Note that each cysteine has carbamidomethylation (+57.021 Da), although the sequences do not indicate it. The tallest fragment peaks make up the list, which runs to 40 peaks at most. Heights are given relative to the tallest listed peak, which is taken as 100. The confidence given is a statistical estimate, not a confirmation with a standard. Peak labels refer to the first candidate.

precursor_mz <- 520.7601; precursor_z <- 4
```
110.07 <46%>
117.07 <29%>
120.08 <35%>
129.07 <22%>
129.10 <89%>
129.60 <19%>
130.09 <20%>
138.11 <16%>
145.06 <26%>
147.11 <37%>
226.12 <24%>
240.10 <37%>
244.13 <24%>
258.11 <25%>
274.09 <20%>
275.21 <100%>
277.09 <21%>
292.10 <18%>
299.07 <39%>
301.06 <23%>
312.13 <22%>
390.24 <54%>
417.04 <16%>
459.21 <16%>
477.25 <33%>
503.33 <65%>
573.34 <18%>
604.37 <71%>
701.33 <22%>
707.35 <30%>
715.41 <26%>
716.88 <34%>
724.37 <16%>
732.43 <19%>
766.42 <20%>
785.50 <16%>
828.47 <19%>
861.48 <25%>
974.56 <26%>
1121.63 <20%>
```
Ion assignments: 147.11 y(1) +K; 275.21 y(2) +K; 138.11 y(2)++; 390.24 y(3) +D; 503.33 y(4) +L; 604.37 y(5) +T; 732.43 y(6) +Q; 861.48 y(7) +E; 974.56 y(8) +L; 1121.63 y(9) +F; 716.88 y(12)++ +SSH; 766.42 y(13)++ +V; 145.06 b(2) +GS; 292.10 b(3) +M[Oxidation]; 129.10 y(1)-H2O; 130.09 y(1)-NH3; 129.60 y(2)-NH3++; 715.41 y(6)-NH3; 274.09 b(3)-H2O; 117.07 a(2); 240.10 internal-EQ-H2O; 244.13 internal-DK; 258.11 internal-EQ; 277.09 internal-M[Oxidation]E; 312.13 internal-SSH; 459.21 internal-SSHF; 110.07 imm H; 120.08 imm F
Ranked matches: {"GSM[Oxidation]EQVSSHFLEQTLDKK": 0.99}
Modified residues: oxidation on M3
Chemical formula: C88H142N24O32S
Mass error: +8.2 ppm
Intensity explained: 78%
Backbone bonds with an ion: 13 of 17
Protein match: Integrator complex subunit 4 (INTS4, Q96HW7)
Species: Homo sapiens
Neutral mass: 2079.011 Da

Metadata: Sample origin: Homo sapiens. Dissociation method: HCD.